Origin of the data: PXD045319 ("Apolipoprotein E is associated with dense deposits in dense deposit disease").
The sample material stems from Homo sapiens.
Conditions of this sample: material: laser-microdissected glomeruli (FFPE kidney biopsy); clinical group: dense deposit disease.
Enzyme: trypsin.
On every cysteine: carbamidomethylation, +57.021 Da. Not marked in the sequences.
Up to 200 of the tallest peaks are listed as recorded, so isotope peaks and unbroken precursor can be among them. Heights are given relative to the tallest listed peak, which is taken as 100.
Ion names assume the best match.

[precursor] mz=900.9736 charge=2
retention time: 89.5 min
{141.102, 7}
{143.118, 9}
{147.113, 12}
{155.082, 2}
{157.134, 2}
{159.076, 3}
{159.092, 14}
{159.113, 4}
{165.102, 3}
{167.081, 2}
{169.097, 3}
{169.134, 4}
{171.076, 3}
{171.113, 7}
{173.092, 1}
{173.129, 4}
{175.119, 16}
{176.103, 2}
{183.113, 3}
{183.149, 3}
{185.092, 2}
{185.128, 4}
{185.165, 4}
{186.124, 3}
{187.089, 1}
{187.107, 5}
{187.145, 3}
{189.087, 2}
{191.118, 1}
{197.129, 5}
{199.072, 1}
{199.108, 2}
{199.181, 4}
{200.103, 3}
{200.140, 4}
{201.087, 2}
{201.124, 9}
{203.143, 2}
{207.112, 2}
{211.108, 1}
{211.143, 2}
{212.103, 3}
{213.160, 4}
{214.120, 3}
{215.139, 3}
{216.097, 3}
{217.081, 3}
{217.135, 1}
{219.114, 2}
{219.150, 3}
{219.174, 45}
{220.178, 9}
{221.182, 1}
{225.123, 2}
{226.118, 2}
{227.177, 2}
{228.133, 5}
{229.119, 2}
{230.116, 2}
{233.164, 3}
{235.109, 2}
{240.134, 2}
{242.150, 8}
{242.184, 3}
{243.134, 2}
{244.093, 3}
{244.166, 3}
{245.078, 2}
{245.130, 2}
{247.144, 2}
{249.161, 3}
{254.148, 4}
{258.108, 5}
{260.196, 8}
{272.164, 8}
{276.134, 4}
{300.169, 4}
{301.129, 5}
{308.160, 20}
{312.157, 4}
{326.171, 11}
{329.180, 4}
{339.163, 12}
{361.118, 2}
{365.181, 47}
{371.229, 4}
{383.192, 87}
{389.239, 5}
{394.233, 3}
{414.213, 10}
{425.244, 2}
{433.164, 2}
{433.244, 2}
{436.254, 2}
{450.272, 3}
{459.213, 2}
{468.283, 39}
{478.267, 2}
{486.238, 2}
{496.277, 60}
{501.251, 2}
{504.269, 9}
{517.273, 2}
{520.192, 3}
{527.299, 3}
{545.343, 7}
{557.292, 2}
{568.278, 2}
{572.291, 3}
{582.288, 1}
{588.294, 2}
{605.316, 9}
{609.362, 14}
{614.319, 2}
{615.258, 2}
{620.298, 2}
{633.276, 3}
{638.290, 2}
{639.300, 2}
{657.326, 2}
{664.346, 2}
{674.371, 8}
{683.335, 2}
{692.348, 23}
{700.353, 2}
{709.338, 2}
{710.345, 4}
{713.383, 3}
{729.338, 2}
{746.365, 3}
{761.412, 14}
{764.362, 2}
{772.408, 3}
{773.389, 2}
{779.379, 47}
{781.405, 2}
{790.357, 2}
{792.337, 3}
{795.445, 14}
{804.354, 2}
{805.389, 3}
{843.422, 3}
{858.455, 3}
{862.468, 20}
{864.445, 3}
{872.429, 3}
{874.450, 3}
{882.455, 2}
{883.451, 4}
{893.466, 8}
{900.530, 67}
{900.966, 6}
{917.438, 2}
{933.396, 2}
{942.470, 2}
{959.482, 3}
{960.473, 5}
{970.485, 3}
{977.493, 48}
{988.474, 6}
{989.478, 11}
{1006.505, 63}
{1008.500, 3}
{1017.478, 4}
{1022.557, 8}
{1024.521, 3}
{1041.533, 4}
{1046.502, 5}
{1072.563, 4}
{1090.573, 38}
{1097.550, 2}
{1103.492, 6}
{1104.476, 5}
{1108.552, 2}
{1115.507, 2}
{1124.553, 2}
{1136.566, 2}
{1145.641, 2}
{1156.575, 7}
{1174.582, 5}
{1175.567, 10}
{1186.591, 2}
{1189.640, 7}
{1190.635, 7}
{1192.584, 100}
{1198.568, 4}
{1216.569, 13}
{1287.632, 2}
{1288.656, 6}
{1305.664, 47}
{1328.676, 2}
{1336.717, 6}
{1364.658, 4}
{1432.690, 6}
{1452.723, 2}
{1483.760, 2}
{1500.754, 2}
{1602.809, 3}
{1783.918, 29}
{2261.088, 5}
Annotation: 143.118 int. GL-CO | 147.113 y1 | 159.076 int. TG | 159.092 immonium W | 171.076 int. ST-H2O | 171.113 int. GL | 173.129 int. LS-CO | 183.113 int. LS-H2O | 187.145 int. LT-CO | 189.087 int. ST | 197.129 a2 | 199.072 int. TD-H2O | 199.181 int. LL-CO | 200.140 int. NL-CO | 201.124 int. LS | 207.112 b2-H2O | 215.139 int. LT | 217.081 int. TD | 225.123 b2 | 227.177 int. LL | 228.133 int. NL | 243.134 int. EL | 245.078 int. DE | 260.196 y2 | 300.169 int. LW | 301.129 int. WN | 308.160 b3-H2O | 326.171 b3 | 365.181 b4-H2O | 371.229 y3-H2O | 383.192 b4 | 389.239 y3 | 414.213 int. LWN | 468.283 a5 | 478.267 b5-H2O | 496.277 b5 | 504.269 y4 | 527.299 int. LLWN | 588.294 y5-NH3 | 605.316 y5 | 609.362 b6 | 692.348 y6 | 779.379 y7 | 795.445 b7 | 874.450 y8-H2O | 989.478 y9-NH3 | 1006.505 y9 | 1022.557 b9 | 1174.582 y10-H2O | 1175.567 y10-NH3 | 1192.584 y10 | 1288.656 y11-NH3 | 1305.664 y11
Candidates:
1. [Gln->pyro-Glu]-QLTGLLWNLSSTDELK [0.99]
Elemental formula: C81H129N19O27
Precursor mass error: +1.2 ppm
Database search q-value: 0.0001
Order not fixed by the main ion series: Q1-L2, N8-L9